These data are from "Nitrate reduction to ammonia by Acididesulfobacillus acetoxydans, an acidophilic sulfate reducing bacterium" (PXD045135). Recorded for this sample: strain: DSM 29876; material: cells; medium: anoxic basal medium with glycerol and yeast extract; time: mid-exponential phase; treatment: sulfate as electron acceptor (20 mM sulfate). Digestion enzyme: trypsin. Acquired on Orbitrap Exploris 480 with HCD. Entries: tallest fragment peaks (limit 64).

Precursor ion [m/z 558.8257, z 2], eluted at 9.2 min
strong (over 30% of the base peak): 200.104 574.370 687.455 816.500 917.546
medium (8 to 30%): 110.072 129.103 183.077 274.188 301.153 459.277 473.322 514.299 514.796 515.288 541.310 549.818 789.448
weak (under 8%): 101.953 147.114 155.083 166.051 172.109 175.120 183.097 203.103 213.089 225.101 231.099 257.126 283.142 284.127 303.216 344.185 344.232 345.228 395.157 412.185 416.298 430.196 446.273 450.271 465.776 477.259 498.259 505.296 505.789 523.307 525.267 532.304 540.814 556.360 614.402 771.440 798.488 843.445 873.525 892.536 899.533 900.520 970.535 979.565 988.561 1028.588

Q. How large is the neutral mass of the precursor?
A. Result 1115.637 Da; calc: (m/z − 1.00728) × 2.

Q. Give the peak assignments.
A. 147.114 y1 | 303.216 y2 | 416.298 y3 | 473.322 y4 | 574.370 y5 | 687.455 y6 | 344.232 y6++ | 816.500 y7 | 917.546 y8 | 459.277 y8++ | 523.307 y9++ | 200.104 b2 | 301.153 b3 | 430.196 b4 | 970.535 b9 | 129.103 y1-H2O | 556.360 y5-H2O | 798.488 y7-H2O | 899.533 y8-H2O | 900.520 y8-NH3 | 450.271 y8-H2O++ | 1028.588 y9-NH3 | 514.299 y9-H2O++ | 514.796 y9-NH3++ | 183.077 b2-NH3 | 283.142 b3-H2O | 284.127 b3-NH3 | 412.185 b4-H2O | 525.267 b5-H2O | 477.259 b9-NH3++ | 172.109 a2 | 549.818 precursor-H2O++ | 203.103 internal-TE-CO | 213.089 internal-TE-H2O | 231.099 internal-TE | 344.185 internal-TEL

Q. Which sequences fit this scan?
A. {"AQTELTGLRK": "almost certain"}

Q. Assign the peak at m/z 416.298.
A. The ion at m/z 416.298 is y3, corresponding to the last 3 residues (LRK), charge 1+.